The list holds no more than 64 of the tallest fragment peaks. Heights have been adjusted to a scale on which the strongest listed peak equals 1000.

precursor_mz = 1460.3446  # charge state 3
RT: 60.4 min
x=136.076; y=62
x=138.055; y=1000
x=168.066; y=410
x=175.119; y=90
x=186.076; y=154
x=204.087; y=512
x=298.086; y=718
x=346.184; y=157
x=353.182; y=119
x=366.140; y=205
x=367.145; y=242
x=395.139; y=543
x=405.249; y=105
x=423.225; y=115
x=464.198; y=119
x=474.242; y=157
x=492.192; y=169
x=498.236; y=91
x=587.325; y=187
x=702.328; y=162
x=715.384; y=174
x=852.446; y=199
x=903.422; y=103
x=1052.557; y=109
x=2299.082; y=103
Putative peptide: C[Pyro-carbamidomethyl]GPPPPIDNGDITTFPSPAYPPGSTVEYQC[Carbamidomethyl]QSLHQLQGNR [40%]; or something else [60%]
Precursor neutral mass: 4378.012 Da
Peaks accounted for:
136.076 → Imm-Y
175.119 → y1
298.086 → b3
346.184 → y3
353.182 → int. PSPA
367.145 → a4
395.139 → b4
405.249 → int. PPPI
423.225 → int. PPID
464.198 → a5
474.242 → y4
492.192 → b5
587.325 → y5
702.328 → b7
715.384 → y6
852.446 → y7
1052.557 → y9
2299.082 → y20

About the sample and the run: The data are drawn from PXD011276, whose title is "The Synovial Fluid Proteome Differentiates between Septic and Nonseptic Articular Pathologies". The material is from Equus caballus. Experimental condition: material: synovial fluid; health: healthy; collection: post mortem, abattoir; extract: ProteoMiner low-abundance protein enrichment, on-bead tryptic digest. Enzyme: trypsin. The instrument was Q Exactive.